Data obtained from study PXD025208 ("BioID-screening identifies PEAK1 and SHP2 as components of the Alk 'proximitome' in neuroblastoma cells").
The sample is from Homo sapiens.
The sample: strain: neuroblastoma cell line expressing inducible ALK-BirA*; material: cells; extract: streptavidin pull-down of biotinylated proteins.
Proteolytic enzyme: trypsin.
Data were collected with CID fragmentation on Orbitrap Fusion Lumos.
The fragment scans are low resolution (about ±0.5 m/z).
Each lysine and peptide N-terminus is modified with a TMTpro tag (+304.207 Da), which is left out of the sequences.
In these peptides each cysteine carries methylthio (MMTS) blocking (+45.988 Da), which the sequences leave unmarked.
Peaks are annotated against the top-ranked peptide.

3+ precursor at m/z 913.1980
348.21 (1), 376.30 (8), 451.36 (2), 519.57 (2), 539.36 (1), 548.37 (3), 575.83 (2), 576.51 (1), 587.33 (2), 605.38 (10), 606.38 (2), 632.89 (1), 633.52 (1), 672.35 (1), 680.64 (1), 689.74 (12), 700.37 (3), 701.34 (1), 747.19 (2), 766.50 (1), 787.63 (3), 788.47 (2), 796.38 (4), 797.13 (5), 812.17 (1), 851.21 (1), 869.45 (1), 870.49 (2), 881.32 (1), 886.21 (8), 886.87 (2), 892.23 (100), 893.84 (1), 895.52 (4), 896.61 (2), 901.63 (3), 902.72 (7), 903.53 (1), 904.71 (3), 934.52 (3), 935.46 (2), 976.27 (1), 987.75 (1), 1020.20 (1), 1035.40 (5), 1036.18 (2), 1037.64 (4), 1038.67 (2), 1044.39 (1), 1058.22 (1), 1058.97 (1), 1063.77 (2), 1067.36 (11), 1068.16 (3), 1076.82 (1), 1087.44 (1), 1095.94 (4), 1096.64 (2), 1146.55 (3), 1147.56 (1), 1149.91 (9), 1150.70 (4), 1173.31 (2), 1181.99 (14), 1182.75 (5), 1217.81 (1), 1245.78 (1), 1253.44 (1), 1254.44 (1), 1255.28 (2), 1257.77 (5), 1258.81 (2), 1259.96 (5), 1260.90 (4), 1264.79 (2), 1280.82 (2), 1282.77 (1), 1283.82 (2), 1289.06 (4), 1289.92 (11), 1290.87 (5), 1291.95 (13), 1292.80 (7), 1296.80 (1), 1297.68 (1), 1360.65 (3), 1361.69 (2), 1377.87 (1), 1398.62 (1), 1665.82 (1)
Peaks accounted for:
451.36: y1
548.37: y2
605.38: y3
1037.64: y4
689.74: y7 2+
796.38: y9 2+
902.72: y11 2+
1181.99: y16 2+
376.30: b1
700.37: b4
934.52: b6
1146.55: b8
1360.65: b10
1067.36: b14 2+ or y14-H2O 2+
606.38: y3 iso1
701.34: b4 iso1
935.46: b6 iso1
1038.67: y4 iso1
1147.56: b8 iso1
1361.69: b10 iso1
Proposed peptides:
1. APNISM[Oxidation]PDVDLNLKGPK: high
Formula: C103[13C]21H208N24[15N]6O35S; Monoisotopic mass: 2736.5666 Da; Share of listed intensity explained: 26%; Backbone bonds with an ion: 9 of 16; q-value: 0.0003; From protein: Neuroblast differentiation-associated protein AHNAK (AHNAK, Q09666); Observed mass: 2736.572 Da; Order not shown by the fragments: P2-I4, S5-M6, P7-D8, V9-D10, L11-L13